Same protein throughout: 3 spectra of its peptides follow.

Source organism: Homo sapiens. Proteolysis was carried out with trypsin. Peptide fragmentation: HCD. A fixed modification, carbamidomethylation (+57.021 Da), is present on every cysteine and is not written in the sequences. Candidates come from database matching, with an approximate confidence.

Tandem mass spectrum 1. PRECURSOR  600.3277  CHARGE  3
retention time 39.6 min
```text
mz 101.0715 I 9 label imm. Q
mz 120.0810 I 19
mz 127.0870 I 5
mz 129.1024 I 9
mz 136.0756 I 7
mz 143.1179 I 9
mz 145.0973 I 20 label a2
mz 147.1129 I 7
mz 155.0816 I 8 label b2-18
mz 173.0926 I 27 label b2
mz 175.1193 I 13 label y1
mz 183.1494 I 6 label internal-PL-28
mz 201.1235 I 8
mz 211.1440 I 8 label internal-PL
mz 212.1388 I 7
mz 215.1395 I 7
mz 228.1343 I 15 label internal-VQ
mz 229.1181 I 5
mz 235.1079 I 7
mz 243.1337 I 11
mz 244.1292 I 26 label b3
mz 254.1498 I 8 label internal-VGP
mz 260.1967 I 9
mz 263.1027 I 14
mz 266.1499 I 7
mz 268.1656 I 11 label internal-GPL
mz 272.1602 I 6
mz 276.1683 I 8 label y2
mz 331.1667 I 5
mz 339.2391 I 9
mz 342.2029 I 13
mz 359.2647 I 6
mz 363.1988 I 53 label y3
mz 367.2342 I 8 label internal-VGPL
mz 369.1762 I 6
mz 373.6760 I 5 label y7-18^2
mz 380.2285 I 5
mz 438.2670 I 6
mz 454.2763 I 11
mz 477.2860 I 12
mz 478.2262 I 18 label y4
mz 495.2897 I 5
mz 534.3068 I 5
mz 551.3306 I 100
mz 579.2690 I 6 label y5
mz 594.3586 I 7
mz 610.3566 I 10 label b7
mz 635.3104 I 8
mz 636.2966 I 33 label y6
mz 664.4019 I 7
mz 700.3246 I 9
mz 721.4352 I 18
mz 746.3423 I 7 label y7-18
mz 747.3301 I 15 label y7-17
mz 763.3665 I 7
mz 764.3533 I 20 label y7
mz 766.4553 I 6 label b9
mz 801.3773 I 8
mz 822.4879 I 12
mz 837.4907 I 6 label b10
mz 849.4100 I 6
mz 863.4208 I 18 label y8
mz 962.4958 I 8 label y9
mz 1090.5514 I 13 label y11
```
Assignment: TAAVGPLVGAVVQGTN(deam)STR (99%)

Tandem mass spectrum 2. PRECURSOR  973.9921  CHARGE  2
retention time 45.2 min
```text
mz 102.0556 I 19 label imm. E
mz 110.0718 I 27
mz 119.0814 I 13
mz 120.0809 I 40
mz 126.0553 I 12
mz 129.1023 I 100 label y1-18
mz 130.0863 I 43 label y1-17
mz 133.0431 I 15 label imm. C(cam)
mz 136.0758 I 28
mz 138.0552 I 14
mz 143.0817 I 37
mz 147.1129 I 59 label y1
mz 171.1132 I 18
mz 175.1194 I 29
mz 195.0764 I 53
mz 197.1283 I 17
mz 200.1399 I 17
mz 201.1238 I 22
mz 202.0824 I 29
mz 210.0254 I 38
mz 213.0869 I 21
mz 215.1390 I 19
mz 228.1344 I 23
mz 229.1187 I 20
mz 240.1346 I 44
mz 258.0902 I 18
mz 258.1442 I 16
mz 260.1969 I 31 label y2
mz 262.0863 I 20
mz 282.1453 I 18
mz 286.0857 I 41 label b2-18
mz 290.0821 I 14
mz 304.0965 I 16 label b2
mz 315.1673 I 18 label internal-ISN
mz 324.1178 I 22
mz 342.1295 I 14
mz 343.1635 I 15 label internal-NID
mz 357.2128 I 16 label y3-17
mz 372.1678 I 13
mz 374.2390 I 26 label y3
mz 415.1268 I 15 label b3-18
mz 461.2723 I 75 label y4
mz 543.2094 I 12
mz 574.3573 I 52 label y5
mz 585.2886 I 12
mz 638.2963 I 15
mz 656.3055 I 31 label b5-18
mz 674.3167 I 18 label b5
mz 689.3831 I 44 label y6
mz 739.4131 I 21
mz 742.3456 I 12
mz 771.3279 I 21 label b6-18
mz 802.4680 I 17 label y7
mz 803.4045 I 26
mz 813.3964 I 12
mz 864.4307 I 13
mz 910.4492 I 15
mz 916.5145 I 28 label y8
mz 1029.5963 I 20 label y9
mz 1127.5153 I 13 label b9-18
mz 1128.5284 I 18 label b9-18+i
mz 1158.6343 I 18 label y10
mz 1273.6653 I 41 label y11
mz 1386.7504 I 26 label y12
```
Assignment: (ac)-TCEKLDELNIDISNIK (99%)

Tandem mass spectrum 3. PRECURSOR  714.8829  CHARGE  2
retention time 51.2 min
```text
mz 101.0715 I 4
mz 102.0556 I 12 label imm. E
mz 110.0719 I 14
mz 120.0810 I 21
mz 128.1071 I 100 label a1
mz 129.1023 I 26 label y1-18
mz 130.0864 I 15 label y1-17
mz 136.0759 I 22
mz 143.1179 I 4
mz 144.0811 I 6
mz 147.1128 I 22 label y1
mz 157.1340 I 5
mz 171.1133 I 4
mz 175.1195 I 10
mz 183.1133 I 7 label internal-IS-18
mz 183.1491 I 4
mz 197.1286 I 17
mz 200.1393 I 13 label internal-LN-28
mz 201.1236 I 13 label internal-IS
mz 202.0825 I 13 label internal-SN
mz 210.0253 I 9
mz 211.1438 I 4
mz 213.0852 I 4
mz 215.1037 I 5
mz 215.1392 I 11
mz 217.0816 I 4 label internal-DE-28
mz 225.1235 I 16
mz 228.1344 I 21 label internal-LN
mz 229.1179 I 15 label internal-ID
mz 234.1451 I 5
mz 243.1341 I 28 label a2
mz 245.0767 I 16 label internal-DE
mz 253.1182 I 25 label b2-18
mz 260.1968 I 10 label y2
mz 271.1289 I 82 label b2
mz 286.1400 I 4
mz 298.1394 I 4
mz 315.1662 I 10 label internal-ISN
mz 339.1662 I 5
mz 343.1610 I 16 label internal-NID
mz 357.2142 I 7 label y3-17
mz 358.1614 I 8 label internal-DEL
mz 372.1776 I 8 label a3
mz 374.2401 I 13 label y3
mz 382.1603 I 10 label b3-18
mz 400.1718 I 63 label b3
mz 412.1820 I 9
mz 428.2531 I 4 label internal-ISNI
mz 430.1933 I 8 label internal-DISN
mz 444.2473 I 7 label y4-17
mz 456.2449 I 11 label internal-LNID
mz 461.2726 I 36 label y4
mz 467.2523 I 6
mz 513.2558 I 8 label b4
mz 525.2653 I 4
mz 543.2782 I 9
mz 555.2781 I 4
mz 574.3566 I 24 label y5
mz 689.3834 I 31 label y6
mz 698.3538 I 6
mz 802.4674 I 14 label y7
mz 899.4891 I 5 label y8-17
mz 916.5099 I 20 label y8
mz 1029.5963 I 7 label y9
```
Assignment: (ac)-LDELNIDISNIK (99%)

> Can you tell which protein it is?
Glycerol kinase 2 (GK2, Q14410).

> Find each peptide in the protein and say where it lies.
TAAVGPLVGAVVQGTNSTR (6-24), TCEKLDELNIDISNIK (71-86), LDELNIDISNIK (75-86).

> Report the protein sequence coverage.
Coverage 6% (35/553 residues).